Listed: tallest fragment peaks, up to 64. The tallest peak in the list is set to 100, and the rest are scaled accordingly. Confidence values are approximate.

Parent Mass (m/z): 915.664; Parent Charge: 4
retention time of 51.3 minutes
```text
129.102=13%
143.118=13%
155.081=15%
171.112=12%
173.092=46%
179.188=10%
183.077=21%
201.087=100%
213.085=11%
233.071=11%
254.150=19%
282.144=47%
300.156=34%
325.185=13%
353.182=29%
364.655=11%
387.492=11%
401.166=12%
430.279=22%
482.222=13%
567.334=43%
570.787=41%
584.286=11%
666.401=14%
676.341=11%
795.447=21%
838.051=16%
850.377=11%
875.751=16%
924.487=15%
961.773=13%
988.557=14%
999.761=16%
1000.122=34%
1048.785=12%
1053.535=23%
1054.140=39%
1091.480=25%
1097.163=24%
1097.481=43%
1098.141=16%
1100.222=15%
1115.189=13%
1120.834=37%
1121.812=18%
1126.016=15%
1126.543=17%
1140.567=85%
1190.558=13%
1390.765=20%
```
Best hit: EAVAEYDEELMEKFFEDEDSISEEEVHAALR
ID confidence: 0.90
Monoisotopic mass: 3658.6145 Da
Matched intensity: 61%
Backbone bonds with an ion: 13 of 30
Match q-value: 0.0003
Species: Cellulophaga lytica
Cleavage: one end was not made by the enzyme
Order not fixed by the main ion series: E1-A2, Y6-M11, K13-I21, A28-R31
Labelled peaks: 143.12 AV-CO internal | 171.11 AV internal | 173.09 a2 | 183.08 b2-H2O | 201.09 b2 | 282.14 b3-H2O | 300.16 b3 | 353.18 b4-H2O | 430.28 y4 | 482.22 b5-H2O | 567.33 y5 | 570.79 y10^2 | 666.40 y6 | 795.45 y7 | 924.49 y8 | 1053.54 y9 | 1054.14 y26^3 | 1097.16 y27^3 | 1120.83 y28^3 | 1126.02 y19^2 | 1140.57 y10 | 1190.56 y20^2

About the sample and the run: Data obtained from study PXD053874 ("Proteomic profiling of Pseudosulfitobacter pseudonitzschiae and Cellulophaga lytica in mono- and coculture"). Species listed for the study: Cellulophaga lytica and Pseudosulfitobacter pseudonitzschiae. Experimental condition: material: cells from agar colonies; medium: RMAR agar (1.2% agar). Digested with trypsin. The peptide ions were fragmented by HCD; the mass spectrometer was Orbitrap Exploris 480.